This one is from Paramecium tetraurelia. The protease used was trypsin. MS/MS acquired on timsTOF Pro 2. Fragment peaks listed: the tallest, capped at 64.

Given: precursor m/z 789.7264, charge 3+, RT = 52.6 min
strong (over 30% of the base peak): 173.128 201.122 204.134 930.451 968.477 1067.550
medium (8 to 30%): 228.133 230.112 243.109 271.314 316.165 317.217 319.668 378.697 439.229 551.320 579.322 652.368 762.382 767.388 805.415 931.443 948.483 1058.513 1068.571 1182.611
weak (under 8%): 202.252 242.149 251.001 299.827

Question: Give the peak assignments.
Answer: 204.13 (y(2) +GK); 317.22 (y(3) +I); 551.32 (y(5) +SF); 652.37 (y(6) +T); 767.39 (y(7) +D); 930.45 (y(8) +Y); 1058.51 (y(9) +Q); 201.12 (b(2) +TV); 579.32 (b(5) +LQH); 805.42 (b(7) +PE); 968.48 (b(8) +Y); 1067.55 (b(9) +V); 173.13 (a(2)); 242.15 (internal-LQ); 243.11 (internal-NQ)

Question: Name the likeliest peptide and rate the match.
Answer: TVLQHPEYVNQQYDTSFIGK - 99%

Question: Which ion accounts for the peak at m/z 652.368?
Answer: mz=652.368; ion=y(6); description=the last 6 residues (TSFIGK), charge 1+

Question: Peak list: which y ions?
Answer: y2, y3, y5, y6, y7, y8 and y9.